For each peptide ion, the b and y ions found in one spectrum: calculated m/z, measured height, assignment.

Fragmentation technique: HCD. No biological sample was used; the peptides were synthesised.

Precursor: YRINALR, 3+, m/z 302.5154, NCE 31
175.119[1000] [y1]
288.203[578] [y2]
320.172[662] [b2]
359.240[408] [y3]
371.738[183] [y6 2+]
433.256[70] [b3]
473.283[155] [y4]
547.299[99] [b4]

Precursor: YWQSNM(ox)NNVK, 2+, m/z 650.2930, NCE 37
147.113[415] [y1]
246.181[231] [y2]
350.150[1000] [b2]
360.224[354] [y3]
474.267[461] [y4]
478.208[92] [b3]
565.241[15] [b4]
621.302[154] [y5]
679.283[31] [b5]
735.345[200] [y6]
822.377[723] [y7]
950.436[308] [y8]
1136.515[15] [y9]

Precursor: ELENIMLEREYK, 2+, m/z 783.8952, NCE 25
147.113[167] [y1]
310.176[500] [y2]
486.219[167] [b4]
595.320[333] [y4]
598.311[333] [y9 2+]
599.304[167] [b5]
662.832[500] [y10 2+]
719.374[167] [y11 2+]
724.362[333] [y5]
837.446[333] [y6]
968.487[1000] [y7]
1195.614[167] [y9]
1257.614[333] [b10]
1420.678[167] [b11]

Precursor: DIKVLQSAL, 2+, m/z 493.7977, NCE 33
132.102[1000] [y1]
203.139[550] [y2]
229.118[260] [b2]
290.171[70] [y3]
349.216[90] [b6 2+]
357.213[120] [b3]
392.732[90] [b7 2+]
418.230[60] [y4]
428.250[50] [b8 2+]
456.282[630] [b4]
531.314[40] [y5]
569.366[450] [b5]
697.424[230] [b6]
758.477[300] [y7]
784.456[240] [b7]
855.493[100] [b8]